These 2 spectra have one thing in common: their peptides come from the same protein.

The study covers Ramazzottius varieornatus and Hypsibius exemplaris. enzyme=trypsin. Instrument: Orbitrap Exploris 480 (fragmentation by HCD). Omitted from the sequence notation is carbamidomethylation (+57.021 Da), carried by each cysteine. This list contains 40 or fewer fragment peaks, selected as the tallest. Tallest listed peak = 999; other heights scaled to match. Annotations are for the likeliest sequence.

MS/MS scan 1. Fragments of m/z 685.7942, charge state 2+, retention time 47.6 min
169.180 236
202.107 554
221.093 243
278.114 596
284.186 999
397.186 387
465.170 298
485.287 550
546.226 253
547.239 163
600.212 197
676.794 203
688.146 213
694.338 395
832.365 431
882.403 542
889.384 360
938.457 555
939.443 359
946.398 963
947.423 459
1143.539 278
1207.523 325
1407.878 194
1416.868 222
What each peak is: b2 221.093, b3 278.114, y4 465.170, y10 2+ 547.239, p-H2O 2+ 676.794, y7 832.365, y9-CH4SO 882.403, y8 889.384, y9 946.398, y12 1207.523
Top candidate: YGGFGGPNRPDM[+15.9949]S
Est. probability: 0.95
Alternative assignments: none found

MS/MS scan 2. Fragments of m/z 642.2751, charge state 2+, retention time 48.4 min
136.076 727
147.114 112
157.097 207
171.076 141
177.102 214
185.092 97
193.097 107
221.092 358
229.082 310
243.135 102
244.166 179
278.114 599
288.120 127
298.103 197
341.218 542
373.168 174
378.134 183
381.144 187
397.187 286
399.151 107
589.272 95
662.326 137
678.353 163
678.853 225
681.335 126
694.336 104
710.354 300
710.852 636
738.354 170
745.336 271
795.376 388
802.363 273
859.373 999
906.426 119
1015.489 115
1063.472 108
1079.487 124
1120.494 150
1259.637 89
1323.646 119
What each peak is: imm. Y 136.076, a2 193.097, b2 221.092, b3 278.114, y6 2+ 373.168, y3 378.134, y6-CH4SO 681.335, y7-CH4SO 738.354, y6 745.336, y8-CH4SO 795.376, y7 802.363, y8 859.373, b9 906.426, y10 1063.472, y11 1120.494
Top candidate: YGGFGGPNRPDM[+15.9949]
Est. probability: 0.95
Alternative assignments: none found

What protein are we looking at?
Uncharacterized protein (RvY_12593-1, A0A1D1VM12, Ramazzottius varieornatus).

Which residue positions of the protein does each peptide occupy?
YGGFGGPNRPDM (320-331), YGGFGGPNRPDMS (320-332).

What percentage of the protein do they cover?
4% of the sequence (13 out of 344 residues).